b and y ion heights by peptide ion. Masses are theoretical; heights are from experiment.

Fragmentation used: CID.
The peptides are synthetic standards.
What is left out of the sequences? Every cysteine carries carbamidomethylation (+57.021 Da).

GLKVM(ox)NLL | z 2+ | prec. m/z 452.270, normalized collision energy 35
132.102 4 y1
171.113 4 b2
245.186 4 y2
299.208 4 b3
330.181 4 b6++
359.229 8 y3
386.723 100 b7++
398.276 5 b4
506.264 4 y4
545.312 20 b5
605.333 11 y5
659.354 16 b6
733.428 14 y6
772.439 38 b7

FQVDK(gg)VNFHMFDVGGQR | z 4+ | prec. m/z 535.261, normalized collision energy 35
175.119 1 y1
180.603 1 y3++
209.114 12 y4++
258.648 8 y5++
276.134 11 b2
303.178 6 y2
316.162 2 y6++
360.199 22 y3
375.203 3 b3
389.696 1 y7++
416.222 4 b6++
417.220 100 y4
455.216 2 y8++
469.559 1 y12+++
473.243 3 b7++
490.230 4 b4
503.243 8 b11+++
516.289 13 y5
523.745 4 y9++
541.586 7 b12+++
546.777 2 b8++
550.272 8 y13+++
574.608 44 b13+++
588.614 6 y14+++
593.615 8 b14+++
597.280 5 y10++
612.623 2 b15+++
615.307 8 b9++
621.637 44 y15+++
631.316 6 y6
654.301 28 y11++
655.309 7 b16+++
664.323 1 y16+++
680.827 3 b10++
703.835 7 y12++
732.367 2 b5
754.361 7 b11++
778.384 1 y7
811.875 38 b12++
831.436 1 b6
861.409 33 b13++
889.920 3 b14++

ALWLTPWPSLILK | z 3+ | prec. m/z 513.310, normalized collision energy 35
185.128 11 b2
187.144 1 y3++
335.729 11 y6++
371.208 16 b3
428.768 2 y7++
477.295 37 y8++
484.292 27 b4
486.365 2 y4
527.818 40 y9++
573.397 2 y5
584.360 17 y10++
585.340 14 b5
670.450 48 y6
677.400 100 y11++
682.392 5 b6
868.472 5 b7
953.582 3 y8

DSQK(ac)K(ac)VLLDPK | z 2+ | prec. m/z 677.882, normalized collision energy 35
244.166 59 y2
331.125 1 b3
359.193 57 y3
385.706 1 b6++
472.277 22 y4
501.230 11 b4
512.824 3 y8++
556.303 2 b9++
576.853 20 y9++
585.361 34 y5
604.830 1 b10++
620.369 9 y10++
671.336 4 b5
684.429 13 y6
770.404 26 b6
854.535 23 y7
883.488 28 b7
996.572 100 b8
1024.640 14 y8
1111.599 56 b9
1208.652 2 b10

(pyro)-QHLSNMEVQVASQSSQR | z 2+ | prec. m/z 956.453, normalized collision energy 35
303.178 2 y2
362.182 6 b3
390.210 9 y3
449.214 6 b4
461.708 1 b8++
477.242 24 y4
495.752 5 y9++
525.737 3 b9++
545.286 10 y10++
563.257 14 b5
575.271 5 b10++
605.300 14 y5
609.807 5 y11++
654.306 3 b12++
675.328 4 y12++
692.332 58 y6
694.298 24 b6
718.335 10 b13++
732.349 14 y13++
761.851 24 b14++
763.369 100 y7
805.367 7 b15++
823.340 50 b7
832.407 6 y15++
862.438 40 y8
869.397 9 b16++
900.937 12 y16++
922.409 64 b8
990.496 68 y9
1050.467 42 b9
1089.565 50 y10
1149.536 58 b10
1218.607 24 y11
1220.573 39 b11
1307.605 8 b12
1349.648 17 y12
1435.663 9 b13
1463.691 11 y13
1522.695 8 b14
1550.723 14 y14
1609.728 2 b15
1663.807 1 y15
1737.786 4 b16

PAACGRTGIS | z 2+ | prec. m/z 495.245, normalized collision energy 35
169.097 24 b2
240.134 17 b3
307.147 2 b6++
357.671 4 b7++
375.682 4 y7++
377.203 2 y4
386.182 18 b8++
400.165 13 b4
411.200 4 y8++
442.724 100 b9++
446.719 5 y9++
457.186 23 b5
533.304 2 y5
590.326 29 y6
613.287 9 b6
714.335 3 b7
750.356 34 y7
771.357 11 b8
821.393 79 y8
884.441 5 b9
892.431 20 y9

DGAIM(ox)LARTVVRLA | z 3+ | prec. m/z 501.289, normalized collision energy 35
173.056 5 b2
244.093 14 b3
357.177 6 b4
359.240 3 y3
407.767 12 y7++
422.721 13 b8++
443.285 10 y8++
458.309 100 y4
473.245 24 b9++
522.779 63 b10++
557.377 3 y5
572.313 3 b11++
573.345 47 y10++
617.296 2 b6
629.887 69 y11++
650.364 5 b12++
658.425 9 y6
665.405 13 y12++
688.333 5 b7
706.906 4 b13++
844.435 2 b8
945.482 4 b9

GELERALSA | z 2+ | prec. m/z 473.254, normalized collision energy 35
177.087 42 y2
187.071 8 b2
290.171 3 y3
300.155 5 b3
361.208 2 y4
380.222 27 y7++
385.214 11 b7++
429.198 79 b4
517.309 8 y5
585.299 6 b5
646.352 14 y6
656.336 9 b6
759.436 19 y7
769.420 100 b7
856.452 5 b8

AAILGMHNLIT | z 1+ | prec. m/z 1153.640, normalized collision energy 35
597.336 4 y5
694.370 7 b7
785.397 3 y7
808.413 12 b8
898.482 3 y8
921.497 42 b9
1011.566 2 y9
1034.582 100 b10

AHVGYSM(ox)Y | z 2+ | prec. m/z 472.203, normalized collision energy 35
182.081 46 y1
183.100 4 b4++
209.103 8 b2
308.172 7 b3
329.117 13 y2
365.193 3 b4
381.666 34 b7++
416.149 29 y3
436.684 3 y7++
528.257 32 b5
579.212 2 y4
615.289 14 b6
636.233 5 y5
735.302 11 y6
762.324 100 b7

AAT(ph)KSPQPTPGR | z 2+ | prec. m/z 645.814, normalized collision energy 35
324.096 4 b3
329.193 22 y3
376.706 5 y7++
420.222 3 y8++
430.241 3 y4
452.190 17 b4
484.270 44 y9++
527.294 49 y5
539.223 27 b5
574.777 6 y10++
610.295 1 y11++
655.352 2 y6
752.405 100 y7
764.334 14 b7
839.437 62 y8
962.434 5 b9
967.532 5 y9
1116.509 1 b11

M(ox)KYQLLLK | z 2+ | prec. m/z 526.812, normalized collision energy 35
260.197 17 y2
276.138 17 b2
373.281 12 y3
397.217 4 b6++
439.201 17 b3
453.760 12 b7++
486.365 33 y4
614.424 25 y5
680.344 8 b5
777.487 100 y6
793.428 21 b6
905.582 8 y7
906.512 29 b7

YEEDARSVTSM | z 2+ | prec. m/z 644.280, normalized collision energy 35
237.090 29 y2
293.113 36 b2
338.138 24 y3
376.192 1 y7++
382.664 1 b6++
422.156 10 b3
426.180 3 b7++
433.705 2 y8++
437.206 3 y4
475.714 4 b8++
498.227 5 y9++
524.238 8 y5
526.238 10 b9++
537.183 15 b4
562.748 3 y10++
569.754 34 b10++
608.220 11 b5
680.340 22 y6
751.377 28 y7
764.321 23 b6
851.353 13 b7
866.404 38 y8
950.421 100 b8
995.446 85 y9
1051.469 76 b9
1124.489 4 y10
1138.501 17 b10